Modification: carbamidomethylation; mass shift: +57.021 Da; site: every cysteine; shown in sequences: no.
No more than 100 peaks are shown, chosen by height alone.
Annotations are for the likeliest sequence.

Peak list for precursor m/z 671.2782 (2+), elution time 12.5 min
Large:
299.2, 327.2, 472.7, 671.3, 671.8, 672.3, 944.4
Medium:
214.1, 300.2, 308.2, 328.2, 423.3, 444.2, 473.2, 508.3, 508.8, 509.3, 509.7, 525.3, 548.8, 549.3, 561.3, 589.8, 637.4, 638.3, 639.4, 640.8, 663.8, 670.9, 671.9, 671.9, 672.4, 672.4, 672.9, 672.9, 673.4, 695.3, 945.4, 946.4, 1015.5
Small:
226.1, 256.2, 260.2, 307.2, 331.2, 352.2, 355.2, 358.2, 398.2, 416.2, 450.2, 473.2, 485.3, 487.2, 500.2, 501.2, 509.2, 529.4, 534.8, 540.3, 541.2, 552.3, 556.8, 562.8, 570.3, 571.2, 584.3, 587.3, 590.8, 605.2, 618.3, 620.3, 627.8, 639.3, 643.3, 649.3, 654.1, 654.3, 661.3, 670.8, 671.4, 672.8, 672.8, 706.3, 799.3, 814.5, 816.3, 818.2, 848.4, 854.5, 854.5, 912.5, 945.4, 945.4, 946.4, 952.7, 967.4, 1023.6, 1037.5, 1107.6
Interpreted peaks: 307.2 y(2) +CK, 444.2 y(3) +H, 661.3 y(5) +CG, 944.4 y(7) +PW, 472.7 y(7)++, 1015.5 y(8) +A, 508.3 y(8)++, 589.8 y(9)++ +Y, 327.2 b(2) +YY, 398.2 b(3) +A, 299.2 a(2), 945.4 y(7) M+1
Best match: YYAPWCGHCK (99%)
Modifications: only the fixed ones | Intensity explained: 32% | Backbone bonds with an ion: 6 of 9 | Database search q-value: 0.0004 | Protein match: Protein disulfide-isomerase (PDI1, P17967) | Neutral mass: 1340.542 Da | Specificity: one end was not made by the enzyme | Order not fixed by the main ion series: P4-W5, C6-G7, C9-K10

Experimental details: The biological source of the sample is Saccharomyces cerevisiae. Sample conditions: strain: BY4741; material: isolated vacuoles; genotype: wild type; time: stationary phase. Proteins were proteolysed with trypsin. The fragment scans are low resolution (about ±0.5 m/z).